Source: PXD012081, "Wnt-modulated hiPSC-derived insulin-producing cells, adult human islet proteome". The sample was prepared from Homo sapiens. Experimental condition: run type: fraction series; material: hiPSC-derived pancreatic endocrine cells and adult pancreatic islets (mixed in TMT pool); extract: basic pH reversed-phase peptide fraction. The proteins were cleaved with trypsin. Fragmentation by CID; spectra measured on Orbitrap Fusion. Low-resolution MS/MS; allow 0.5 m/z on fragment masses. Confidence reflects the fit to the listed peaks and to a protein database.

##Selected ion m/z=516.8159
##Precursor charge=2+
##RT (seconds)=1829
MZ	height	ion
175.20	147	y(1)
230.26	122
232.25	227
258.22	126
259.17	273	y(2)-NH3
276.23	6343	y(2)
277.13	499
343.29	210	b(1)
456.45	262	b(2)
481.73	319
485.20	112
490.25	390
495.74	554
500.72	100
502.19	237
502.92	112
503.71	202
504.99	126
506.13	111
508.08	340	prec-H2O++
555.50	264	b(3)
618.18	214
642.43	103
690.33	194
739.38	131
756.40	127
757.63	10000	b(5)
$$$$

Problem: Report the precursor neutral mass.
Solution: Subtract 1.00728 from the m/z and multiply the result by 2: 1031.617 Da.

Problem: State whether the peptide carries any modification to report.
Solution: Yes: a TMT 6/10/11-plex tag on the N-terminus.

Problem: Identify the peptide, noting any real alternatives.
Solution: [TMT6plex]-ILVSDTR (confident, 99%)

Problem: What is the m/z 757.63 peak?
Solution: The ion b(5) gives the peak at m/z 757.63; it corresponds to the first 5 residues (ILVSD), charge 1+.